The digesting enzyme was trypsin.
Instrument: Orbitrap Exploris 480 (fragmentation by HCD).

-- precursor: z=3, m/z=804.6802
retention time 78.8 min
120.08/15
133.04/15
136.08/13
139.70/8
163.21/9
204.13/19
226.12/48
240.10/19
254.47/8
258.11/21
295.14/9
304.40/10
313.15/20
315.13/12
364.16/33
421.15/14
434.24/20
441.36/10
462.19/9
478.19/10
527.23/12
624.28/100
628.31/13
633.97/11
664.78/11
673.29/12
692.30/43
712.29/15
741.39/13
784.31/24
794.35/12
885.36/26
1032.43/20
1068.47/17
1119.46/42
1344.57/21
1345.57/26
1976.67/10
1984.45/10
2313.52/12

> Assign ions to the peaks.
204.13,y2
364.16,y3
527.23,y4
624.28,y5
784.31,y6
885.36,y7
1032.43,y8
1119.46,y9
1344.57,y11
478.19,b5
712.29,b7
1068.47,b10
226.12,QP internal
240.10,EQ-H2O internal
258.11,EQ internal
295.14,PQS-H2O internal
313.15,PQS internal
315.13,GGEA internal
421.15,C(cam)PY internal
120.08,imm(F)
133.04,imm(C(cam))
136.08,imm(Y)
1345.57,y11 iso1

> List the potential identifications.
YGGEAFSVEQPQSFTC(cam)PYC(cam)GK
How sure: 99%

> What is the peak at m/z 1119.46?
Assignment for m/z 1119.46: y9, i.e. the last 9 residues (SFTCPYCGK), charge 1+.

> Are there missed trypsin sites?
Count: 0.

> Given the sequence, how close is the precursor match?
By calculation the m/z is 804.6806, which means an error of -0.4 ppm.